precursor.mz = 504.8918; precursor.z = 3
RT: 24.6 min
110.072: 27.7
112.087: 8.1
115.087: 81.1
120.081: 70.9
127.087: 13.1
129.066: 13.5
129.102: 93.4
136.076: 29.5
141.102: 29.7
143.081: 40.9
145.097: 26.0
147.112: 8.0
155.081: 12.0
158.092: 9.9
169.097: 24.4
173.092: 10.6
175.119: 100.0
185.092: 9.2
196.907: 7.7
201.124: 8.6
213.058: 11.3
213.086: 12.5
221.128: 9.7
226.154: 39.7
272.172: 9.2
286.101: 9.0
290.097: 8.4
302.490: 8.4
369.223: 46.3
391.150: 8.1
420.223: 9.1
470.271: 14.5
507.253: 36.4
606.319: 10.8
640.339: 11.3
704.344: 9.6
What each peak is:
175.119 → y(1)
272.172 → y(2)
369.223 → y(3)
470.271 → y(4)
704.344 → y(6)
143.081 → b(2)
158.092 → y(1)-NH3
640.339 → y(6)-CH4SO
115.087 → a(2)
290.097 → SSD internal
112.087 → Imm-R-NH3
120.081 → Imm-F
Possible sequences:
1. AASSDTFESM(+15.99)TPPR [90%]
Mods: oxidation on M10
Chemical formula: C62H97N17O25S
Precursor error: -1.8 ppm
Share of listed intensity explained: 47%
From protein: Translational GTPase TypA (typA, A0ACD4B2Q7)
Position in protein: 574-587
Neutral mass: 1511.654 Da
Stretches of unproven order: S3-E8, S9-M10

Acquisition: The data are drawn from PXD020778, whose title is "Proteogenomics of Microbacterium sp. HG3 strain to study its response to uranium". Origin (species): Microbacterium sp. Sample details: strain: HG3. For digestion, trypsin was used. The instrument in this experiment was Q Exactive HF.